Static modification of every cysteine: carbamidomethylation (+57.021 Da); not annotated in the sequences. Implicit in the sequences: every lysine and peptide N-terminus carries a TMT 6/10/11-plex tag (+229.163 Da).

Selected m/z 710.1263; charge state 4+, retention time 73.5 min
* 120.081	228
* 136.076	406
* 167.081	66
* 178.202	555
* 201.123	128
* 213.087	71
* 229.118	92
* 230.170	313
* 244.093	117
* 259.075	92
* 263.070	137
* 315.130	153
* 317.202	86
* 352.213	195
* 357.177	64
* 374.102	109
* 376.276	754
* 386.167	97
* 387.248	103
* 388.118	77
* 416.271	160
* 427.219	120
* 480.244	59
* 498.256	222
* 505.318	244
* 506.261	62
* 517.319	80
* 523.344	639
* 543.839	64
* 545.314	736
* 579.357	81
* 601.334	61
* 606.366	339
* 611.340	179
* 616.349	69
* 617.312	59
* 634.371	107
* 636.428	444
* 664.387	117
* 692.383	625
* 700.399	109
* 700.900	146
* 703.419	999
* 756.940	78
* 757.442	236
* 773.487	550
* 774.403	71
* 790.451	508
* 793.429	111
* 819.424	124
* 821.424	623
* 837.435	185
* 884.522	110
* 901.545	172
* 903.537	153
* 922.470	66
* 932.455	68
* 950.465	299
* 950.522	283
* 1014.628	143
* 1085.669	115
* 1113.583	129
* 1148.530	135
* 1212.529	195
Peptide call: SVEFEEM(ox)DILDQAALQHLFK 99%
Monoisotopic mass: 2836.4723 Da; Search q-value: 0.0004; From protein: UDP-glucose 4-epimerase (Gale, Q8R059); Location: 58-77
Assigned peaks:
  120.08 F immonium
  201.12 internal-VE-28
  229.12 internal-VE
  230.17 tag ion
  244.09 internal-DQ
  263.07 internal-M(ox)D
  315.13 internal-DQA
  317.20 b1
  357.18 internal-LDQ
  376.28 y1
  386.17 internal-DQAA
  387.25 y4^2
  416.27 b2
  517.32 a3
  523.34 y2
  545.31 b3
  634.37 y9-17^2
  636.43 y3
  664.39 a4
  692.38 b4
  700.40 y10^2
  700.90 y10^2 isotope
  756.94 y11^2
  773.49 y4
  793.43 a5
  821.42 b5
  884.52 y5-17
  901.55 y5
  922.47 a6
  932.46 b6-18
  950.47 b6
  1014.63 y6
  1085.67 y7
  1148.53 b8-64
  1212.53 b8

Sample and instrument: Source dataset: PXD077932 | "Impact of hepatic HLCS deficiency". Taxonomy: Mus musculus. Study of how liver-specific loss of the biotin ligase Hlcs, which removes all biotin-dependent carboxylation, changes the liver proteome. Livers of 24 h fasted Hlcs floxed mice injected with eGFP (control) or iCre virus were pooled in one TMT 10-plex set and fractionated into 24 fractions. Recorded for this sample: run type: fraction series; material: liver; genotype: Hlcs floxed; time: 24 h fasted; tmt mix: eGFP-injected control and iCre-injected Hlcs liver knockout; fraction: 3. Enzymatic digestion was performed using trypsin. The fragmentation method was HCD, and the measurements were made on Orbitrap Fusion Lumos.